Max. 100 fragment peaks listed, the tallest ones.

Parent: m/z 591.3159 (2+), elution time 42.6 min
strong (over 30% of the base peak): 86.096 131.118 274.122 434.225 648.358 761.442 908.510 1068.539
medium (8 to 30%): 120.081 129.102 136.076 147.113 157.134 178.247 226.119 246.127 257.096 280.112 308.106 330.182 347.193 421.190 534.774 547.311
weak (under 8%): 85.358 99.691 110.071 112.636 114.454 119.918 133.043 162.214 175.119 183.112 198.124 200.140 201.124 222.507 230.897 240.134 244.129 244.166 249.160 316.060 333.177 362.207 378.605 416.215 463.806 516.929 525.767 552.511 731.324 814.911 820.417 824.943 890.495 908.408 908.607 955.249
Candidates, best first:
1) IC[Carbamidomethyl]FLTLSGE[Methyl]K, probability 85%
Modifications: carbamidomethylation on C2 and methylation on E9 | Molecular formula: C53H88N12O16S | Monoisotopic mass: 1180.6162 Da | Intensity explained: 70% | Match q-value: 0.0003 | Measured neutral mass: 1180.617 Da | Residues the ladder does not order: G8-E9
What each peak is: 86.096 imm L/I | 120.081 imm F | 129.102 y1-H2O | 133.043 imm C(cam) | 147.113 y1 | 183.112 int(LS-H2O) | 201.124 int(LS) | 246.127 a2 | 274.122 b2 | 280.112 int(C[Carbamidomethyl]F-CO) | 308.106 int(C[Carbamidomethyl]F) | 347.193 y3 | 362.207 int(FLT) | 416.215 y4-H2O | 421.190 b3 | 434.225 y4 | 525.767 y9-H2O++ | 534.774 y9++ | 547.311 y5 | 648.358 y6 | 761.442 y7 | 890.495 y8-H2O | 908.510 y8 | 1068.539 y9

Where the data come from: In terms of species, the sample is from Prevotella intermedia ATCC 25611 = DSM 20706. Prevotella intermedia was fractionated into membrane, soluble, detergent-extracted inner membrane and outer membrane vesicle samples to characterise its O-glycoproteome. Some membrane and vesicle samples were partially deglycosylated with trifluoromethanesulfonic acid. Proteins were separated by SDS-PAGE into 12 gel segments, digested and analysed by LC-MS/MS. Sample conditions: strain: ATCC 25611. Digestion: trypsin. The data come from Orbitrap Fusion Lumos.